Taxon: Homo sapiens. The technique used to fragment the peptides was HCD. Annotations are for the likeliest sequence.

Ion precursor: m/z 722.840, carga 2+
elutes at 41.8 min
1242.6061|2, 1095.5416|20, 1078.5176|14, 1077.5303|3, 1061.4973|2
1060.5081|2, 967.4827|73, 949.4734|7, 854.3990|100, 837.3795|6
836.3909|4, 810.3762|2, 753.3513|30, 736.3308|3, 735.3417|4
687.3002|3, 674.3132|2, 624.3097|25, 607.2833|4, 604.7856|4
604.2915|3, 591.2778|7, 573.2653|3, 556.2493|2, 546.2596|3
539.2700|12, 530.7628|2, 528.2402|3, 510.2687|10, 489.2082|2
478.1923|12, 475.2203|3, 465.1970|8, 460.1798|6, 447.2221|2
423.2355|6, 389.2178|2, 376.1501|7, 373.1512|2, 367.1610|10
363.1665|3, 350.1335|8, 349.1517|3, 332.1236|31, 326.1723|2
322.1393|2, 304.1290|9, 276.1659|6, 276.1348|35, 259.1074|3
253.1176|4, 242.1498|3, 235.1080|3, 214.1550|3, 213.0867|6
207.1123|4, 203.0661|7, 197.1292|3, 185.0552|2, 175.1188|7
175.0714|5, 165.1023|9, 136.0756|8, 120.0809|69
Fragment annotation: imm F 120.0809, a(2) 175.0714, y(1) 175.1188, b(2)-H2O 185.0552, b(2) 203.0661, SF-CO internal 207.1123, QL-CO internal 214.1550, SF internal 235.1080, QL internal 242.1498, FQ internal 276.1348, y(2) 276.1659, a(3) 322.1393, b(3)-H2O 332.1236, NSF internal 349.1517, b(3) 350.1335, SFQ internal 363.1665, FQL internal 389.2178, y(3) 423.2355, b(4)-H2O 460.1798, b(4) 478.1923, y(4) 510.2687, y(9)-H2O++ 539.2700, b(5)-H2O 573.2653, b(5) 591.2778, y(5)-NH3 607.2833, y(5) 624.3097, b(6)-H2O 674.3132, y(6)-H2O 735.3417, y(6)-NH3 736.3308, y(6) 753.3513, y(7)-H2O 836.3909, y(7)-NH3 837.3795, y(7) 854.3990, y(8)-H2O 949.4734, y(8) 967.4827, y(9)-H2O 1077.5303, y(9)-NH3 1078.5176, y(9) 1095.5416, y(10) 1242.6061
Best candidate: DSFQLTENSFTR
ID confidence: 99%
Modified residues: none; Calculated monoisotopic mass: 1443.6630 Da; Matched intensity: 84%; Backbone bonds with an ion: 10 of 11; From protein: DNA polymerase subunit gamma-2 (POLG2, Q9UHN1); Protein positions: 352-363; Measured neutral mass: 1443.665 Da; Order not shown by the fragments: D1-S2